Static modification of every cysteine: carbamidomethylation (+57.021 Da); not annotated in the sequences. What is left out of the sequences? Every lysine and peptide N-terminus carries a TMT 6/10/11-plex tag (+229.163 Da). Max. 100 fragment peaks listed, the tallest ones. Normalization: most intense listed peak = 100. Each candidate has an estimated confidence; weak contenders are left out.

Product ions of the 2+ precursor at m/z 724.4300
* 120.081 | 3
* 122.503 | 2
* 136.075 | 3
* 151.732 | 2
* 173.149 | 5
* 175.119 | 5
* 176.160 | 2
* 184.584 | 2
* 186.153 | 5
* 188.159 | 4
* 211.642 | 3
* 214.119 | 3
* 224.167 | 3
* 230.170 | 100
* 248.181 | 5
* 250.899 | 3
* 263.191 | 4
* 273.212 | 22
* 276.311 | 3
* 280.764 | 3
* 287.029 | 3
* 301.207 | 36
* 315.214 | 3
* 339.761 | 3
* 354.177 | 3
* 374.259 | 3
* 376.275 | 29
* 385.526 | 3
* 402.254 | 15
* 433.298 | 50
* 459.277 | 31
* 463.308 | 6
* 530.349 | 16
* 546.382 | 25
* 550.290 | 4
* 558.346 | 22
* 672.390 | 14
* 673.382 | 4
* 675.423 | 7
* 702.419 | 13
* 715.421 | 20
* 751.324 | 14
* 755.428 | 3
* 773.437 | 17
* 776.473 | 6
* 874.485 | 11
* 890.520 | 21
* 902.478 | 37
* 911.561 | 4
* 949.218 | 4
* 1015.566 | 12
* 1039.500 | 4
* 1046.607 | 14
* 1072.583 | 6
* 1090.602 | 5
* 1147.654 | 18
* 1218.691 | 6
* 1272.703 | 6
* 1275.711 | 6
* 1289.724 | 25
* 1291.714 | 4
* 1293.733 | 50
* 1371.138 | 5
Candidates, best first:
- ATGVNTEIGK: firm
Chemical formula: C57[13C]8H112N14[15N]2O20 | Monoisotopic mass: 1446.8448 Da | Share of listed intensity explained: 70% | Backbone bonds with an ion: 9 of 9 | Protein match: Sarcoplasmic/endoplasmic reticulum calcium ATPase 2 (ATP2A2, P16615) | Residues: 225-234 | Specificity: one end was not made by the enzyme
Peak identities: VN internal 214.119, cleaved tag 230.170, a1 273.212, b1 301.207, a2 374.259, y1 376.275, b2 402.254, y2 433.298, b3 459.277, a4 530.349, y3 546.382, b4 558.346, b5 672.390, y4 675.423, prec-H2O++ 715.421, b6-H2O 755.428, b6 773.437, y5 776.473, a7 874.485, y6 890.520, b7 902.478, b8 1015.566, y8 1046.607, b9 1072.583, y9 1147.654

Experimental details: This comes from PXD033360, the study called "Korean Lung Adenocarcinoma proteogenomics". Sample from Homo sapiens. Experimental condition: material: lung tissue; clinical group: never-smoker lung adenocarcinoma without EGFR or ALK alteration; extract: tryptic peptides, high-pH reversed-phase fraction, global proteome; fraction: 17. The protease used was trypsin. Spectra from Q Exactive, fragmentation method HCD.